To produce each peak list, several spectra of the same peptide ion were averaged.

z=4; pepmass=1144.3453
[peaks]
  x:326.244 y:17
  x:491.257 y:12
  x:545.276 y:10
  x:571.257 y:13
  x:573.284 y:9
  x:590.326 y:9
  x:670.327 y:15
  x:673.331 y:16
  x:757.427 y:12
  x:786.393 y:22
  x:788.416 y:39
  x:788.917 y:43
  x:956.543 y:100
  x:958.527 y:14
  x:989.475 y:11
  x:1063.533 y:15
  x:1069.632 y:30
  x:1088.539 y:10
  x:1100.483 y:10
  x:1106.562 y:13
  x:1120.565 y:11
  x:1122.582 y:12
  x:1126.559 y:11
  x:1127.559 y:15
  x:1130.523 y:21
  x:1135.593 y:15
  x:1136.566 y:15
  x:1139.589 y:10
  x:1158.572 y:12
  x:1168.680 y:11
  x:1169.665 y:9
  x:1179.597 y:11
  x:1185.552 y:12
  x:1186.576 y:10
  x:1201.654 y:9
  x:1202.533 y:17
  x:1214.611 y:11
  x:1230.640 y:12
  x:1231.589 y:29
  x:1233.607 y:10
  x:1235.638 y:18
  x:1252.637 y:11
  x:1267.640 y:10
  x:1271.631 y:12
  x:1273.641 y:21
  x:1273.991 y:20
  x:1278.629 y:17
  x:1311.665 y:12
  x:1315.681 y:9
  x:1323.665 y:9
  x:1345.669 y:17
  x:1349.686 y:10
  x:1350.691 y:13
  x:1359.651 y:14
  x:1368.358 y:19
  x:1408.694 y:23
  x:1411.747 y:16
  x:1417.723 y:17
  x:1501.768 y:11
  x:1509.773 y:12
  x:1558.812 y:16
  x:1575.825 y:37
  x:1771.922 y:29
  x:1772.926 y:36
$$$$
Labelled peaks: y9 = 956.543, y10 +I = 1069.632, y11 +V = 1168.680, y13 +DQ = 1411.747, y14 +F = 1558.812, y22(2+) = 1230.640, y24(2+) +LG = 1315.681, y34(3+) = 1235.638, b3 +LLV = 326.244, b8 = 757.427, b12 = 1169.665
Putative IDs:
* LLVM[Oxidation]GGGIIGLEM[Oxidation]GTVYHALGSQIDVVEMFDQVIPAADKDIVK - likely, 70%
* LLVM[Oxidation]GGGIIGLEMGTVYHALGSQIDVVEM[Oxidation]FDQVIPAADKDIVK - unlikely, 20%
Too few site-determining ions to place the modification firmly.
Protein match: Dihydrolipoyl dehydrogenase (lpdA, P0A9P0)
Residues: 178-220

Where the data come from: This one is from Escherichia coli. Peptide fragmentation: HCD.